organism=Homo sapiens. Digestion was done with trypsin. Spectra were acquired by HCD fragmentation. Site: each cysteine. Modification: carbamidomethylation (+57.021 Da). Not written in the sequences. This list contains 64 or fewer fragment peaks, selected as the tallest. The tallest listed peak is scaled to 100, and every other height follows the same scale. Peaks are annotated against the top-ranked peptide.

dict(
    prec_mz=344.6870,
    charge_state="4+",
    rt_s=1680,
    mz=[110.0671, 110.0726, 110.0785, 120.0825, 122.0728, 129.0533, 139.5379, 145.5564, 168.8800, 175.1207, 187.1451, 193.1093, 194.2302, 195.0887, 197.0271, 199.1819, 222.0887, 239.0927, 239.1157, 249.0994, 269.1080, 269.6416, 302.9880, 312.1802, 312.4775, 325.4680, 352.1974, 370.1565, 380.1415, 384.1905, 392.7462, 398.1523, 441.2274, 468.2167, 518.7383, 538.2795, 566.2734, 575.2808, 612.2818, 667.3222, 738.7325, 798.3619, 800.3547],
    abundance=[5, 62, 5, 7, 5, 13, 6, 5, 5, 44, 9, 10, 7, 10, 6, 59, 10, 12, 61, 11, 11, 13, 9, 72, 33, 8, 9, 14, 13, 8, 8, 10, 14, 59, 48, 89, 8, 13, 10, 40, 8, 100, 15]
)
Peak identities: 175.1207 y1, 312.1802 y2, 441.2274 y3, 538.2795 y4, 269.6416 y4²⁺, 667.3222 y5, 798.3619 y6, 468.2167 y7²⁺, 312.4775 y7³⁺, 518.7383 y8²⁺, 575.2808 y9²⁺, 566.2734 y9-H2O²⁺, 199.1819 a2, 239.1157 internal TH, 269.1080 internal HM, 370.1565 internal THM, 380.1415 internal HME-H2O, 398.1523 internal HME, 110.0726 immonium H
Call: LILTHMEPEHR
Assignment confidence: 0.99
Modified residues: none; Molecular formula: C60H98N18O17S; Monoisotopic mass: 1374.7078 Da; Matched intensity: 79%; Cleavages seen: 9 of 10; Protein: TELO2-interacting protein 2 (TTI2, Q6NXR4); Precursor neutral mass: 1374.719 Da; Stretches of unproven order: none